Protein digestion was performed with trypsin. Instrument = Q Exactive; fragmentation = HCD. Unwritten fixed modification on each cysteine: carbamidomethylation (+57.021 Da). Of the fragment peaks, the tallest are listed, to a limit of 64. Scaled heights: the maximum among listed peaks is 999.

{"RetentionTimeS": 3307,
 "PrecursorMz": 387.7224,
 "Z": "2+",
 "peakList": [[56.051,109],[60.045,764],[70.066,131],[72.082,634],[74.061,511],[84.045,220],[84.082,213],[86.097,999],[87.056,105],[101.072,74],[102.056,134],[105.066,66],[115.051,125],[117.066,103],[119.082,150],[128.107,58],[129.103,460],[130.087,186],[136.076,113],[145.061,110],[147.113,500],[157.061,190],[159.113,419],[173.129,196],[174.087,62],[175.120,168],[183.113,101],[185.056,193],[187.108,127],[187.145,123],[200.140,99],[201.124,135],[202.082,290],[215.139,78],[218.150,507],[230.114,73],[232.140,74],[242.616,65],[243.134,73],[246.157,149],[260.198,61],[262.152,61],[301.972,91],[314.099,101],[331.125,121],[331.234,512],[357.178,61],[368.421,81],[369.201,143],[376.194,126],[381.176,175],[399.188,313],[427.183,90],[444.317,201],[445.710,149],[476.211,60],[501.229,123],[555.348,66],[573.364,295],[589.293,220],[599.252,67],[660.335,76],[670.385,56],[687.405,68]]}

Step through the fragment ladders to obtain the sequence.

From precursor m/z 387.7224 and charge 2+, the neutral mass comes to 773.430 Da.

y ladder as read from the C-terminus, with water plus a proton (19.018) as the base:
y1 147.113: +128.095 = K
y2 218.150: +71.037 = A
y3 331.234: +113.084 = L/I
y4 444.317: +113.083 = L/I
y5 573.364: +129.047 = E
y6 687.405: +114.041 = N
Mass difference, last y ion to MH+: 87.03 = S

b ions in order from the N-terminus, measured from a proton (1.007):
b2 202.082: +201.075 = a mass that would fit N + S
b3 331.125: +129.043 = E

So the match is SNEILAK, and its mass works out to 773.428 Da. Telling L from I takes more than these masses.

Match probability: 0.99
Marked peaks: 147.113 is y(1) | 218.150 is y(2) | 331.234 is y(3) | 444.317 is y(4) | 573.364 is y(5) | 687.405 is y(6) | 202.082 is b(2) | 331.125 is b(3) | 129.103 is y(1)-H2O | 130.087 is y(1)-NH3 | 200.140 is y(2)-H2O | 201.124 is y(2)-NH3 | 555.348 is y(5)-H2O | 185.056 is b(2)-NH3 | 314.099 is b(3)-NH3 | 427.183 is b(4)-NH3 | 60.045 is a(1) | 174.087 is a(2) | 215.139 is internal-EI-CO | 243.134 is internal-EI | 357.178 is internal-NEI | 84.045 is Imm-E-H2O | 84.082 is Imm-K-NH3 | 86.097 is Imm-L/I | 87.056 is Imm-N | 102.056 is Imm-E